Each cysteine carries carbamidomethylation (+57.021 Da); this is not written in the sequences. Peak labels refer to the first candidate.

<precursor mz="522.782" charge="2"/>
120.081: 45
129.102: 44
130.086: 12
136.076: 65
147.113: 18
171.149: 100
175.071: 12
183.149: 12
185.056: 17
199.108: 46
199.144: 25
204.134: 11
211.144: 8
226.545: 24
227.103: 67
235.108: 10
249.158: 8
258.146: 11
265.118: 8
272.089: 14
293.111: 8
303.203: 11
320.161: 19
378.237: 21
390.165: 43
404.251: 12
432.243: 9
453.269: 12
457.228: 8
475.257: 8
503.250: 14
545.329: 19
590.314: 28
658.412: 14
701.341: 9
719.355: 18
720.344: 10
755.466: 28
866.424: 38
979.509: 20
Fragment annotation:
| m/z | ion |
|---|---|
| 129.102 | y1-H2O |
| 755.466 | y7 |
| 378.237 | y7(2+) |
| 545.329 | y5 |
| 147.113 | y1 |
| 185.056 | b2-H2O |
| 272.089 | b3-H2O |
| 658.412 | y6 |
| 453.269 | int(PLLE) |
| 175.071 | a2 |
| 130.086 | y1-NH3 |
| 303.203 | y3 |
| 204.134 | y2 |
| 432.243 | y4 |
Top hit: DSSPLLEVGK
P(correct): 99%
Modified residues: none | Elemental formula: C45H77N11O17 | Calculated monoisotopic mass: 1043.5499 Da | Matched intensity: 27% | Cleavages seen: 7 of 9 | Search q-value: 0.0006 | Protein's organism: Fervidobacterium changbaicum | Stretches of unproven order: D1-S3
Another precursor seems to contribute: VVPEYLFEGEKEK, charge 3, m/z 522.94; its peaks: b2 199.144, y3 404.251, y5 590.314, y6 719.355, y7 866.424, y8 979.509

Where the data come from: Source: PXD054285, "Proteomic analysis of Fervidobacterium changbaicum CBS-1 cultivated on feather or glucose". Sample source (organism): Fervidobacterium changbaicum. Experimental condition: strain: CBS-1; genome: CP026721. Peptides were produced with trypsin as the protease. The instrument in this experiment was Orbitrap Exploris 480.